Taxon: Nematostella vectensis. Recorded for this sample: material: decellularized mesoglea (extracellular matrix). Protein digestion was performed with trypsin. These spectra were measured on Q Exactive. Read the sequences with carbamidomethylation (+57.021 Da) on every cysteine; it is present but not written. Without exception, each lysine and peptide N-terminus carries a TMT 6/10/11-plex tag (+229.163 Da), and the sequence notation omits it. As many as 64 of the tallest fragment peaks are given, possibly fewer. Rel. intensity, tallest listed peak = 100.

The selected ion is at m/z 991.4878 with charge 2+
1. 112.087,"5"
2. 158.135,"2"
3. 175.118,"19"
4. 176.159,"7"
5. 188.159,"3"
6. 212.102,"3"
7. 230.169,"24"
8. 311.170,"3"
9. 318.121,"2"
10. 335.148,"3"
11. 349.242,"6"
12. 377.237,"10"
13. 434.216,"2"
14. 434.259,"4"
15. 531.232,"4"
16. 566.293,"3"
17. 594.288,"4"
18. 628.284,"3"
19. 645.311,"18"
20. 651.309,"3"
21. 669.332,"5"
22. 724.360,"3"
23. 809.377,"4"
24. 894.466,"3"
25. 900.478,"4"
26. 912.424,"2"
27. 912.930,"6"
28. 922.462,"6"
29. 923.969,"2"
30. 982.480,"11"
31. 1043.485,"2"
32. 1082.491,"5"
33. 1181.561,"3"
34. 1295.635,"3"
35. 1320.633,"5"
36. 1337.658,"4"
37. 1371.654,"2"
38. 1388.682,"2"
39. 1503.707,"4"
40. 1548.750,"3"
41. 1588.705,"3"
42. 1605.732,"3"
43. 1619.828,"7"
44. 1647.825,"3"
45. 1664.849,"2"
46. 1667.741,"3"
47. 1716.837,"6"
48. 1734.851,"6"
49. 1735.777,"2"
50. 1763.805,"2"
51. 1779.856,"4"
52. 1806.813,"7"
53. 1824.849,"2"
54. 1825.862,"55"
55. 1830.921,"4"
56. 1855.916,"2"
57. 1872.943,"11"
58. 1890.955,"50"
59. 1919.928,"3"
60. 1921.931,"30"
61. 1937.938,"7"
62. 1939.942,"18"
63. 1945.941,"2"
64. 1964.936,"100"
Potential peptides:
#1 FGCGTGICVRPNVCR - 0.99
Modified residues: only the fixed ones; Molecular formula: C79[13C]4H137N26[15N]O23S3; Calculated monoisotopic mass: 1980.9647 Da; Mass error: -1.9 ppm; Cleavages seen: 12 of 14; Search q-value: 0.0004; Protein: EGF-like domain-containing protein (NEMVEDRAFT_v1g24372, A7SBY7); Residues: 32-46; Organism: Nematostella vectensis; Neutral mass: 1980.961 Da
Fragment assignments:
* 112.087 = imm. R-NH3
* 175.118 = y1
* 230.169 = whole tag
* 311.170 = internal PNV
* 318.121 = y2-NH3
* 335.148 = y2
* 349.242 = a1
* 377.237 = b1
* 434.216 = y3
* 434.259 = b2
* 531.232 = y4-NH3
* 566.293 = a3
* 594.288 = b3
* 628.284 = y5-NH3
* 645.311 = y5
* 651.309 = b4
* 669.332 = b10 2+
* 809.377 = b6
* 894.466 = a7
* 900.478 = y7
* 922.462 = b7
* 982.480 = parent-H2O 2+
* 1043.485 = y8-NH3
* 1082.491 = b8
* 1181.561 = b9
* 1320.633 = b10-NH3
* 1337.658 = b10
* 1371.654 = y12-NH3
* 1388.682 = y12
* 1548.750 = b12
* 1588.705 = y14-NH3
* 1605.732 = y14
* 1619.828 = a13
* 1647.825 = b13